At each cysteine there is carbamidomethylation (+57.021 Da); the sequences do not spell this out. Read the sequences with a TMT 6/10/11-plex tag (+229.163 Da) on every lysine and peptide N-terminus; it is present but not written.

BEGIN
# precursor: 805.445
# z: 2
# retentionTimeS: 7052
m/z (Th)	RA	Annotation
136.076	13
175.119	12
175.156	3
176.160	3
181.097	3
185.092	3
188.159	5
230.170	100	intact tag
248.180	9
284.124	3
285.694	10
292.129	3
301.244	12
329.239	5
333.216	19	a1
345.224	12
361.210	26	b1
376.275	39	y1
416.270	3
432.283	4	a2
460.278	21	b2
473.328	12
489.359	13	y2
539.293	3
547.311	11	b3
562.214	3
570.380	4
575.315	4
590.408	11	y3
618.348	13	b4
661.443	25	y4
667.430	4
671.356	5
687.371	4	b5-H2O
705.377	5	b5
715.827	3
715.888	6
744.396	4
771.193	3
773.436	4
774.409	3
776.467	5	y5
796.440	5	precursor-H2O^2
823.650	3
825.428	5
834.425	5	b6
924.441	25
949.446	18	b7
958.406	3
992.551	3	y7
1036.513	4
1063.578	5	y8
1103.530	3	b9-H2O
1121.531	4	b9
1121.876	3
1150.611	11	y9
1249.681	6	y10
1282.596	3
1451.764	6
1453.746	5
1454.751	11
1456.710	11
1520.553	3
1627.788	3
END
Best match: MVSASEDATIK
P(correct): 99%
Intensity explained: 60% | Backbone bonds with an ion: 10 of 10 | Precursor neutral mass: 1608.875 Da | Residues whose order the peaks leave open: none

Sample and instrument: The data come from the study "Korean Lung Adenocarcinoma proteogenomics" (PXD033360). Source organism: Homo sapiens. Proteins were subjected to digestion with trypsin. Mass spectrometer: Q Exactive. Fragmentation method: HCD.